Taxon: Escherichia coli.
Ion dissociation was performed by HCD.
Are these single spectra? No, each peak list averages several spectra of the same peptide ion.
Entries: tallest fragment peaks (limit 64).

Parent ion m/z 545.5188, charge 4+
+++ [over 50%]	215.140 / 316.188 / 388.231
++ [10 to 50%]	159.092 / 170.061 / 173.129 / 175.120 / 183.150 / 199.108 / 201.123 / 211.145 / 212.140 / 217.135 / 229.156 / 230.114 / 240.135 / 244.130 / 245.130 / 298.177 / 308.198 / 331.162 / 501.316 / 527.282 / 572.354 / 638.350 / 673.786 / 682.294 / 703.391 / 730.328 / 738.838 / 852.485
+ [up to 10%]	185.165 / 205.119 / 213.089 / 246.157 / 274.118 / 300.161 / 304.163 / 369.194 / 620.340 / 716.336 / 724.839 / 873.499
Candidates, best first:
1. WSLVGEHNMHN[Deamidated]GLMAIAAAR [fair]
2. WSLVGEHN[Deamidated]MHNGLMAIAAAR [speculative]
Protein: UDP-N-acetylmuramate--L-alanyl-gamma-D-glutamyl-meso-2,6-diaminoheptandioate ligase (mpl, P37773); Residues: 273-292; Organism: Escherichia coli
Peak assignments, taking the likeliest candidate: 159.09 [immonium W] | 175.12 [y1] | 246.16 [y2] | 274.12 [b2] | 369.19 [b3-H2O] | 388.23 [y4] | 501.32 [y5] | 572.35 [y6] | 673.79 [b12-NH3++] | 682.29 [b12++] | 703.39 [y7] | 730.33 [b13-NH3++] | 738.84 [b13++] | 873.50 [y9]